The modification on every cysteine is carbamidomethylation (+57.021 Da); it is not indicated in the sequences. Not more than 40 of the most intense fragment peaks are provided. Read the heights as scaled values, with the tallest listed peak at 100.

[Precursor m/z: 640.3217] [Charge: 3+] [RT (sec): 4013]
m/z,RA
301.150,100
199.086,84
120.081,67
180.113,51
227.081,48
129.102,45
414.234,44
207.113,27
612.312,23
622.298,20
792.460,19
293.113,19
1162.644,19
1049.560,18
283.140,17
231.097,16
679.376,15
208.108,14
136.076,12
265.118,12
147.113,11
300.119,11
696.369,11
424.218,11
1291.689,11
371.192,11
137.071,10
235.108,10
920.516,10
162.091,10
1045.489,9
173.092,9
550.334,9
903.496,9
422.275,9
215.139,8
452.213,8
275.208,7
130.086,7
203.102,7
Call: FSTEYELQ[Deamidated]QLEQFKK
Confidence: 0.95
Molecular formula: C88H131N19O29; Calculated monoisotopic mass: 1917.9360 Da; Mass error: +3.8 ppm; Explained intensity: 37%; Source protein: Aminopeptidase N (ANPEP, P15144); Residues: 909-923; Observed mass: 1917.943 Da
Explained peaks: 120.081 [imm(F)], 129.102 [y1-H2O], 130.086 [y1-NH3], 136.076 [imm(Y)], 147.113 [y1], 207.113 [a2], 235.108 [b2], 275.208 [y2], 371.192 [int. LQ[Deamidated]Q], 422.275 [y3], 550.334 [y4], 679.376 [y5], 792.460 [y6], 903.496 [y7-NH3], 920.516 [y7], 1049.560 [y8], 1162.644 [y9], 1291.689 [y10]

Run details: Sample origin: Homo sapiens. Recorded for this sample: clinical group: histologically normal; time: fetal; material: gut; extract: basic reversed-phase peptide fractionation; method: basic reversed-phase fractionation, LTQ Orbitrap Elite; fraction: 09. The digest was prepared with trypsin. Frag. method: HCD.